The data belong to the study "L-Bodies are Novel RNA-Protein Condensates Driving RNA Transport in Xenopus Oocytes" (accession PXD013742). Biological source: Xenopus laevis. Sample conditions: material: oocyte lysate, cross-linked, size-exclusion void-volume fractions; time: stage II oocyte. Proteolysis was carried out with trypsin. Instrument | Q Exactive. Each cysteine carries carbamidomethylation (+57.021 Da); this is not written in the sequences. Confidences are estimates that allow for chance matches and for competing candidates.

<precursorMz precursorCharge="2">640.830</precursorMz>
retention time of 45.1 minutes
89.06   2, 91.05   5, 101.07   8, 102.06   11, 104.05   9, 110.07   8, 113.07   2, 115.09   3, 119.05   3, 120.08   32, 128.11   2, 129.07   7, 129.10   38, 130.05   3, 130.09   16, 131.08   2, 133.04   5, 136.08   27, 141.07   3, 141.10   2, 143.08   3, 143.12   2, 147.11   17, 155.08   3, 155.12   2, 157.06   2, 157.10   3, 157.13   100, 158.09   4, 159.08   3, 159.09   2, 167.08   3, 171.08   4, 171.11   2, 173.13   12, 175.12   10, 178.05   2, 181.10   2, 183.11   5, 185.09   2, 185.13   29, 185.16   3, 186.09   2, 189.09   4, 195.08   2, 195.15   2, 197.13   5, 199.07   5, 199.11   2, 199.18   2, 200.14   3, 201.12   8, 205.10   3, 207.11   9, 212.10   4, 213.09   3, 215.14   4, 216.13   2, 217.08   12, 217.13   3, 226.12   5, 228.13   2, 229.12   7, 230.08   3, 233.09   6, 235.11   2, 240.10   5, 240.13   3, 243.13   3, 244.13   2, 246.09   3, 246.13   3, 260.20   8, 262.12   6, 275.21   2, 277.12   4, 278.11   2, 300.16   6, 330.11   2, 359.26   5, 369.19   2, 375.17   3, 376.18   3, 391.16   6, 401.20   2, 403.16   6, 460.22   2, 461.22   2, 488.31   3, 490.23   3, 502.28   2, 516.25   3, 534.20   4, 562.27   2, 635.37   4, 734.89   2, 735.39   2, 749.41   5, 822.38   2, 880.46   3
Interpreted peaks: y1 (147.11), y2 (260.20), y3 (359.26), y4 (488.31), y5 (635.37), y6 (749.41), y7 (880.46), b2 (185.13), b3 (300.16), b4 (401.20), y1-H2O (129.10), y1-NH3 (130.09), a2 (157.13), int FEV (376.18), int NFE (391.16), int NFEV (490.23), immonium E (102.06), immonium M (104.05), immonium F (120.08)
Peptide call: ALDTMNFEVIK
Reliability: confident, 99%
Mods: none; Molecular formula: C57H93N13O18S; Monoisotopic mass: 1279.6482 Da; Explained intensity: 48%; Cleavages seen: 9 of 10; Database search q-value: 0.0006; Neutral mass: 1279.645 Da; Order not fixed by the main ion series: A1-L2